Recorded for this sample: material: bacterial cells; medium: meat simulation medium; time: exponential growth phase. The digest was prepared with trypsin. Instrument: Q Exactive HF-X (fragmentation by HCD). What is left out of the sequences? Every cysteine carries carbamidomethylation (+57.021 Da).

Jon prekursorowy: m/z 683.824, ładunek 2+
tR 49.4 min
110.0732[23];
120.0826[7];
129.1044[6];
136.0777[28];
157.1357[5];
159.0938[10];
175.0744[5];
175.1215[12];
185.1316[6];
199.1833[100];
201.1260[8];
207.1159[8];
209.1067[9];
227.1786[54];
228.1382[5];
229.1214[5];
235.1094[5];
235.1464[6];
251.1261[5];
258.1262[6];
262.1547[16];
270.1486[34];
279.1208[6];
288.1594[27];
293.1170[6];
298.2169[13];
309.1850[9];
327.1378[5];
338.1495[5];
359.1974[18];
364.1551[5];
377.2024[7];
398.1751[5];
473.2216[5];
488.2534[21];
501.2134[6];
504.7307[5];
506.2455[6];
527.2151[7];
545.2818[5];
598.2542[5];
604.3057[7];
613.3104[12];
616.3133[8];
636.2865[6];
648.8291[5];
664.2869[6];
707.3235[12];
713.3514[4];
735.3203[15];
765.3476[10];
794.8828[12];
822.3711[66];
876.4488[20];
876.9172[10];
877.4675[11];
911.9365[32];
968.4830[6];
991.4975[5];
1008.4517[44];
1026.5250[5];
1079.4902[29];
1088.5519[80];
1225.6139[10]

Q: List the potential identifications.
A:
1. SSIAWGCVEAMR 99%

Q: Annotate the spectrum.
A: 159.0938 = immonium W, 175.0744 = b2, 175.1215 = y1, 270.1486 = b3-H2O, 288.1594 = b3, 359.1974 = b4, 377.2024 = y3, 504.7307 = y8++, 506.2455 = y4, 545.2818 = b5, 765.3476 = y6, 822.3711 = y7, 1008.4517 = y8, 1079.4902 = y9

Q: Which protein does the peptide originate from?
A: Enoyl-[acyl-carrier-protein] reductase [NADH] (fabI, A0A2R7ZUC7, Carnobacterium divergens), residues 19 to 30.

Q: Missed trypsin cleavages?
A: No site was missed.

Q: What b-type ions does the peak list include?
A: b2, b3, b4 and b5.

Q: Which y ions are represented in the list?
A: y1, y3, y4, y6, y7, y8 and y9.